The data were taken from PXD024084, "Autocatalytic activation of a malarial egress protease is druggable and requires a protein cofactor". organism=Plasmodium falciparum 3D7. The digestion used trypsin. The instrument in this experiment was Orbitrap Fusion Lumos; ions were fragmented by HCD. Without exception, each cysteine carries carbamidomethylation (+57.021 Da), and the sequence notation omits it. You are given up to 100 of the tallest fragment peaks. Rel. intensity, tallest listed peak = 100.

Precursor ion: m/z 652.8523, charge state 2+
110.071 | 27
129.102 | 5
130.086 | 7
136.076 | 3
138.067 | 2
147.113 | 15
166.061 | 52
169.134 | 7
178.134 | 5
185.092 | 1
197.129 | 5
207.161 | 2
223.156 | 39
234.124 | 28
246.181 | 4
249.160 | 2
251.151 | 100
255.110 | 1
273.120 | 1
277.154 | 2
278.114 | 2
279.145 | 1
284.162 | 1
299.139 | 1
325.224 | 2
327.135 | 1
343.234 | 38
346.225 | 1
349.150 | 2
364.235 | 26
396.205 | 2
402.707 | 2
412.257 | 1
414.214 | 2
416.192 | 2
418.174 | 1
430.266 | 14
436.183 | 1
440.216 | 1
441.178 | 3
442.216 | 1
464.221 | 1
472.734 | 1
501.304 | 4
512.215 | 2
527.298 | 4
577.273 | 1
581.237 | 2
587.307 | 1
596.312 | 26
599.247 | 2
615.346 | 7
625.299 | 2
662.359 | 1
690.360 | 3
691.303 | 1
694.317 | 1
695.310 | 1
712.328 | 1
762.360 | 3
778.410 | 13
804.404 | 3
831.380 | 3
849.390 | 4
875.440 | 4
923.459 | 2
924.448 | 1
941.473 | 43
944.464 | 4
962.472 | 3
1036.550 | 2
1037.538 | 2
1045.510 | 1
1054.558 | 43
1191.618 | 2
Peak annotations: [(147.11, "y_1+ +K"), (246.18, "y_2+ +V"), (343.23, "y_3+ +P"), (430.27, "y_4+ +S"), (501.30, "y_5+ +A"), (615.35, "y_6+ +N"), (778.41, "y_7+ +Y"), (941.47, "y_8+ +Y"), (1054.56, "y_9+ +I"), (1191.62, "y_10+ +H"), (596.31, "y_10++"), (251.15, "b_2+ +IH"), (364.24, "b_3+ +I"), (527.30, "b_4+ +Y"), (690.36, "b_5+ +Y"), (804.40, "b_6+ +N"), (402.71, "b_6++"), (875.44, "b_7+ +A"), (962.47, "b_8+ +S"), (129.10, "y_1-H2O+"), (130.09, "y_1-NH3+"), (325.22, "y_3-H2O+"), (412.26, "y_4-H2O+"), (923.46, "y_8-H2O+"), (924.45, "y_8-NH3+"), (1036.55, "y_9-H2O+"), (1037.54, "y_9-NH3+"), (587.31, "y_10-H2O++"), (346.23, "b_3-H2O+"), (944.46, "b_8-H2O+"), (472.73, "b_8-H2O++"), (223.16, "a_2+"), (169.13, "internal PV-CO"), (185.09, "internal SP"), (197.13, "internal PV"), (249.16, "internal IY-CO"), (255.11, "internal NAS-H2O"), (273.12, "internal NAS"), (277.15, "internal IY"), (278.11, "internal YN"), (284.16, "internal SPV"), (299.14, "internal YY-CO"), (327.14, "internal YY"), (349.15, "internal YNA"), (414.21, "internal HIY"), (436.18, "internal YNAS"), (440.22, "internal IYY"), (441.18, "internal YYN"), (512.22, "internal YYNA"), (577.27, "internal HIYY"), (110.07, "imm H"), (136.08, "imm Y")]
Sequences that fit: {"IHIYYNASPVK": 0.99}
Formula: C62H93N15O16
Theoretical neutral mass: 1303.6925 Da
Intensity explained: 80%
Backbone bonds with an ion: 10 of 10
Organism: Plasmodium falciparum
Precursor neutral mass: 1303.690 Da
Order not shown by the fragments: none